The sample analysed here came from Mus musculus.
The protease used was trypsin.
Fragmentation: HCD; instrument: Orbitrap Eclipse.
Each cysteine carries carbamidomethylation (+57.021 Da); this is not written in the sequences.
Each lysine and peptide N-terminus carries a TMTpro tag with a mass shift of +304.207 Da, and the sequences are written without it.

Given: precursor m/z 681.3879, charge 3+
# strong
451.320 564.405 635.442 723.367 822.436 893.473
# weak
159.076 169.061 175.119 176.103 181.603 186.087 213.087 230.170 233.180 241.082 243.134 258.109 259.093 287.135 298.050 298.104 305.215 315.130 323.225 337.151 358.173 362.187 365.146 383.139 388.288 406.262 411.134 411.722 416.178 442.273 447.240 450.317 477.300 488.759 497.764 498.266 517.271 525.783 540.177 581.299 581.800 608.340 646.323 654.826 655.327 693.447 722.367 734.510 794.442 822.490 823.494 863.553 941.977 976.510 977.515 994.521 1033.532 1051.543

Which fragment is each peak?
- y1 +K, 451.32
- y2 +I, 564.41
- y3 +A, 635.44
- y4 +V, 734.51
- y5 +E, 863.55
- b1 +T, 406.26
- b2 +A, 477.30
- b3 +M, 608.34
- b4 +D, 723.37
- b5 +V, 822.44
- b6 +A, 893.47
- b7 +T, 994.52
- b8 +G, 1051.54
- b7-H2O, 976.51
- b8-H2O, 1033.53
- a5, 794.44
- TG internal, 159.08
- GQ internal, 186.09
- QE internal, 258.11
- TGQ internal, 287.14
- GQE internal, 315.13
- ATGQ internal, 358.17
- TGQE internal, 416.18
- tag ion, 305.22
- b7-H2O isotope, 977.52

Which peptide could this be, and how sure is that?
TAMDVATGQEVAIK (very strong, 99%)

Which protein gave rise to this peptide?
Serine/threonine-protein kinase PAK 1 (Pak1, O88643), residues 286 to 299.

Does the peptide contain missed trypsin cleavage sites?
No missed cleavages.

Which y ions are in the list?
y1, y2, y3, y4 and y5.